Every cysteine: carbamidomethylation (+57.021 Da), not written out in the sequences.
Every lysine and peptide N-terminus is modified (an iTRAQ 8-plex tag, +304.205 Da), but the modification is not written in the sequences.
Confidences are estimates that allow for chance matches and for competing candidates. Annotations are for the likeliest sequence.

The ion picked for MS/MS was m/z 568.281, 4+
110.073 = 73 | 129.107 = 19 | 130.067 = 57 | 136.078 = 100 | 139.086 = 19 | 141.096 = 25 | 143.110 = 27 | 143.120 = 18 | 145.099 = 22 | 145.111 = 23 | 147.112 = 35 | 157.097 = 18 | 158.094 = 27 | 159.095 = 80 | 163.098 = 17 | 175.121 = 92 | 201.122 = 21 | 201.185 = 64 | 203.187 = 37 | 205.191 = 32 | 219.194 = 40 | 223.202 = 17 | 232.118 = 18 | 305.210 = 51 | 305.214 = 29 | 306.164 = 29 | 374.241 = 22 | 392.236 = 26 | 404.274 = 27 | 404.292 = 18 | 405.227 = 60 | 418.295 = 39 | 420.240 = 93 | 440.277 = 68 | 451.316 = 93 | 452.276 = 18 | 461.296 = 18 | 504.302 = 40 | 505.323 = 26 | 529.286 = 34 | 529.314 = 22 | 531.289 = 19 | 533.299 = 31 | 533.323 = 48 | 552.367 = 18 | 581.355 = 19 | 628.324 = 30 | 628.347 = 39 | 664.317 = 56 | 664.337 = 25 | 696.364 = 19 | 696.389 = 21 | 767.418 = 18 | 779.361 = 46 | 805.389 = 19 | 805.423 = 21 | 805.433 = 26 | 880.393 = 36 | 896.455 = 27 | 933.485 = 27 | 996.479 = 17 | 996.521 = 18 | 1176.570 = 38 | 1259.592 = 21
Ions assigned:
175.121,y1 +R
306.164,y2 +M
405.227,y3 +V
504.302,y4 +V
664.337,y5 +C
779.361,y6 +D
529.314,b2 +SH
805.423,b4 +FE
933.485,b5 +Q
1176.570,b7 +WG
158.094,y1-NH3
110.073,imm(H)
159.095,imm(W)
305.214,whole tag
Peptide call: SHFEQWGTLTDCVVMR, 60% / SHFEQWGTITDCVVMR, 40%
Measured neutral mass: 2269.095 Da

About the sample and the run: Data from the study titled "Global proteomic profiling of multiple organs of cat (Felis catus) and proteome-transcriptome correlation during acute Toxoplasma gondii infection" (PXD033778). Taxon: Felis catus. Recorded for this sample: time: 7 days post-infection. The proteins were cleaved with trypsin. The experiment used TripleTOF 5600 as its mass spectrometer.